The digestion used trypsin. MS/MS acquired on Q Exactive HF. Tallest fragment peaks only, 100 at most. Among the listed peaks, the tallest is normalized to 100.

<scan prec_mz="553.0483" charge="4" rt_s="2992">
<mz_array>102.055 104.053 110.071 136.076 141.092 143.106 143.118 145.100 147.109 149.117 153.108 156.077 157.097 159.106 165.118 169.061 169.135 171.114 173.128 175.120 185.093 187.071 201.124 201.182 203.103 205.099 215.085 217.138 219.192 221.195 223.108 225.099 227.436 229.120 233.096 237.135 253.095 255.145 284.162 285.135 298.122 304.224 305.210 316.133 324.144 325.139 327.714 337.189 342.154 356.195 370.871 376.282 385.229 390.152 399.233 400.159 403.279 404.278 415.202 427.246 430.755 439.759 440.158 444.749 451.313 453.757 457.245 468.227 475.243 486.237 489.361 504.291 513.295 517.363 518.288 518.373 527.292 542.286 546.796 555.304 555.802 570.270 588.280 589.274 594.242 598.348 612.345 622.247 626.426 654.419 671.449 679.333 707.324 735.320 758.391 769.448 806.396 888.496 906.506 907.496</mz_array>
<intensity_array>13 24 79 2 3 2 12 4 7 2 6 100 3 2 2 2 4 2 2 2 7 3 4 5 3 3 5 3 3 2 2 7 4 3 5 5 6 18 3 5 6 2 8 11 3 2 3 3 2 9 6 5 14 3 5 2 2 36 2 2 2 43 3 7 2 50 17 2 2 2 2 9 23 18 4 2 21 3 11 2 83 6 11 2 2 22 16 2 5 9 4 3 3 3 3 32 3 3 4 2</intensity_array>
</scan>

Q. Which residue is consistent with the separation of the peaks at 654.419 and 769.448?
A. They sit 115.029 apart, and that matches aspartate (D) (residue mass 115.027).

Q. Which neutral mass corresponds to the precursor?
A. 2208.164 Da, which is the difference m/z − 1.00728 multiplied by 4.

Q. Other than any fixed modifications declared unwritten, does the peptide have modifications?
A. Yes, the following: an iTRAQ 8-plex tag on the N-terminus.

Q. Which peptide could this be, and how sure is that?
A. (+304.21)-VIHDHFGIVEGLMTTVH [99%]

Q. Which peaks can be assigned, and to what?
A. y1 156.077 | b7^2 555.802 | imm H 110.071 | b5^2 453.757 | b1 404.278 | b4 769.448 | imm M 104.053 | b6^2 527.292 | b2 517.363 | y2 255.145 | y4 457.245 | b8^2 612.345 | b4^2 385.229 | imm E 102.055 | internal-GI-CO 143.118 | y5 588.280 | b7-H2O^2 546.796 | y3 356.195 | b3 654.419 | tag ion 305.210 | internal-HD-CO 225.099 | internal-TT-H2O 185.093 | b5-H2O^2 444.749 | internal-HD 253.095 | y5-H2O 570.270 | b7^3 370.871 | a1 376.282 | a3 626.426 | internal-MT 233.096 | internal-MT-H2O 215.085 | internal-HF 285.135 | y2-H2O 237.135 | b6-H2O^2 518.288 | b5 906.506 | internal-TV 201.124 | internal-FG 205.099 | internal-EG 187.071 | y7 758.391 | y4^2 229.120 | b5-H2O 888.496 | internal-TT 203.103 | b3^2 327.714 | internal-HDH 390.152 | internal-TV-CO 173.128 | internal-GI 171.114 | internal-HFG 342.154 | internal-EG-H2O 169.061 | internal-DHF 400.159

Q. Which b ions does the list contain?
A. b1, b2, b3, b4, b5, b6, b7 and b8.

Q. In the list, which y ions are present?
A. y1, y2, y3, y4, y5 and y7.

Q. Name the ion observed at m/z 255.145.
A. The peak at m/z 255.145 is y2: the last 2 residues (VH), charge 1+.

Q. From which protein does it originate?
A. Glyceraldehyde-3-phosphate dehydrogenase (GAPDH, A0A452FNW6), residues 161 to 177; number of other genes with the same peptide: 5.